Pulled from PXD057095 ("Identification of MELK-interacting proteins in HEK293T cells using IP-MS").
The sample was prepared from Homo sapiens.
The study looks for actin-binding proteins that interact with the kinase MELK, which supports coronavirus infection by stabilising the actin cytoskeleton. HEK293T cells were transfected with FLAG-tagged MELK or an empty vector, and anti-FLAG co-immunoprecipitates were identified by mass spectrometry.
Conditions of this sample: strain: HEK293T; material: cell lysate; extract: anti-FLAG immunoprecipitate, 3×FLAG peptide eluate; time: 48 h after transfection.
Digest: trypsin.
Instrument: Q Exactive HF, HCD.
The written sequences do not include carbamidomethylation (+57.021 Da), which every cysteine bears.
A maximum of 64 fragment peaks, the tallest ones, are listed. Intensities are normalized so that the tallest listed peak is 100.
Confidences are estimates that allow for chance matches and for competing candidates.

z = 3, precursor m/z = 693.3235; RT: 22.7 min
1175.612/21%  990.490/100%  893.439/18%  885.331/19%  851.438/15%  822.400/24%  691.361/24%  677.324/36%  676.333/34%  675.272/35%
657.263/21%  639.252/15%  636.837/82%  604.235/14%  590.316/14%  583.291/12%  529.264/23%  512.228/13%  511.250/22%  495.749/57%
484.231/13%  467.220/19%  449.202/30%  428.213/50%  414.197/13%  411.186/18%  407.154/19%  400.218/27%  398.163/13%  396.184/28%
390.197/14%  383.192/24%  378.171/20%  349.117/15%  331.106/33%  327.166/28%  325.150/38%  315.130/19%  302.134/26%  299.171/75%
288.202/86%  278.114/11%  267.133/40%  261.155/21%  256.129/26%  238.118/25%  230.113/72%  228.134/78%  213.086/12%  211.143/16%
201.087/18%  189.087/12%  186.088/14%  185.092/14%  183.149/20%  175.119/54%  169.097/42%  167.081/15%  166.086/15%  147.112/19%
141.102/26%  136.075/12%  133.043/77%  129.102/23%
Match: STCPSAAPSASAPAMTTVENK, very high, 99%
Mods: only the fixed ones
Precursor error: +1.5 ppm
Explained intensity: 38%
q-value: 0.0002
Protein: Cytospin-A (SPECC1L, Q69YQ0)
Peaks accounted for: y1-H2O = 129.102; Imm-C(cam) = 133.043; y1 = 147.112; b2 = 189.087; int. SAA = 230.113; int. PSA-H2O = 238.118; int. PSA = 256.129; y2 = 261.155; int. PSAA = 327.166; b3-H2O = 331.106; b3 = 349.117; y3 = 390.197; int. PSASA = 414.197; y9(2+) = 495.749; int. PSAAPS = 511.250; y5 = 590.316; b6 = 604.235; b7-H2O = 657.263; b7 = 675.272; y6 = 691.361; y7 = 822.400; y8 = 893.439; y9 = 990.490